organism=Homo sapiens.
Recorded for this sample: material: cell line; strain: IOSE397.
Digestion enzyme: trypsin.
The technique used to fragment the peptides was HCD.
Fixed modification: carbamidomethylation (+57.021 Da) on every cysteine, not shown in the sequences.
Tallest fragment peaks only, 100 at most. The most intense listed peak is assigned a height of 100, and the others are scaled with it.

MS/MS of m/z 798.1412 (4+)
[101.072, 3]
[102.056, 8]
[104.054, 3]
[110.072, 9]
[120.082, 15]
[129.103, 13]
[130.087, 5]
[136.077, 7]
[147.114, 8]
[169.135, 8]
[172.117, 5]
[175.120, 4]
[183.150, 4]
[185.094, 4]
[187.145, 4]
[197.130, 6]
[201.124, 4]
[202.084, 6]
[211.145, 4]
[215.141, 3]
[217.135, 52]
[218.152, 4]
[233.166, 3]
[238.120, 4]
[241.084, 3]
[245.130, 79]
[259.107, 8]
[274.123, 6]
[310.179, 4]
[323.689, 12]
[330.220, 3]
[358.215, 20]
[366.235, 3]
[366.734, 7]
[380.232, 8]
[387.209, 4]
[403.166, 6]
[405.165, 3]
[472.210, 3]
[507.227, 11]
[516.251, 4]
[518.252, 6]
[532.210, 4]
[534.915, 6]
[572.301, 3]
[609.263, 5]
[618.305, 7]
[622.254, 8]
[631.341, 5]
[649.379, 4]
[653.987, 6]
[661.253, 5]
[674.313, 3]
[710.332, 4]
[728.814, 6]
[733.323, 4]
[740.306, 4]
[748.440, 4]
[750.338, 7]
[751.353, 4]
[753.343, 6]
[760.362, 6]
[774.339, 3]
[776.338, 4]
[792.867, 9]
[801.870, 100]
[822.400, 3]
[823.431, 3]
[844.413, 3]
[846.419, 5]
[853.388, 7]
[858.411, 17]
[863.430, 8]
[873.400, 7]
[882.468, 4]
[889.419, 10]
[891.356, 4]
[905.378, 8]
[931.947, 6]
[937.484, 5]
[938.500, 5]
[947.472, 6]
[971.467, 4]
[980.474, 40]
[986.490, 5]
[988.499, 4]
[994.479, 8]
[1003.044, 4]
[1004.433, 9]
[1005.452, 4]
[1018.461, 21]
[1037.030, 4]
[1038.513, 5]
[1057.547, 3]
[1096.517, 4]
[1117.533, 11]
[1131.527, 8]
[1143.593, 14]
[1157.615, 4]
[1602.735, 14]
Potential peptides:
  MIICLEEEVLPFIPSASEHMLKDCEAK | 99%
PTMs: only the fixed ones
Formula: C139H225N33O44S4
Theoretical neutral mass: 3188.5266 Da
Mass error: +2.8 ppm
Backbone bonds with an ion: 21 of 26
Source protein: Exportin-T (XPOT, O43592)
Location: 711-737
Organism: Homo sapiens
Precursor neutral mass: 3188.536 Da
Residues whose order the peaks leave open: M1-I2, S15-A16, S17-E18, C24-E25
Peak labels:
- immonium E, 102.056
- immonium M, 104.054
- immonium H, 110.072
- immonium F, 120.082
- y1-H2O, 129.103
- y1-NH3, 130.087
- y1, 147.114
- int(LP-CO), 183.150
- int(PS), 185.094
- y2-NH3, 201.124
- int(LP), 211.145
- a2, 217.135
- y2, 218.152
- b2, 245.130
- int(IC), 274.123
- a3, 330.220
- b3, 358.215
- int(IIC), 387.209
- int(CLE), 403.166
- int(PSASE), 472.210
- y4, 507.227
- int(ICLE), 516.251
- b4, 518.252
- int(CLEE), 532.210
- y14 3+, 534.915
- int(PSASEH), 609.263
- y5, 622.254
- b5, 631.341
- y17 3+, 653.987
- y11 2+, 674.313
- y6-NH3, 733.323
- y6, 750.338
- y13 2+, 753.343
- y14-H2O 2+, 792.867
- y14 2+, 801.870
- y7-NH3, 846.419
- y15 2+, 858.411
- y7, 863.430
- b7, 889.419
- y16 2+, 931.947
- y17-H2O 2+, 971.467
- y17 2+, 980.474
- y8, 994.479
- b8, 1018.461
- y18 2+, 1037.030
- b9, 1117.533
- y9, 1131.527
- y14, 1602.735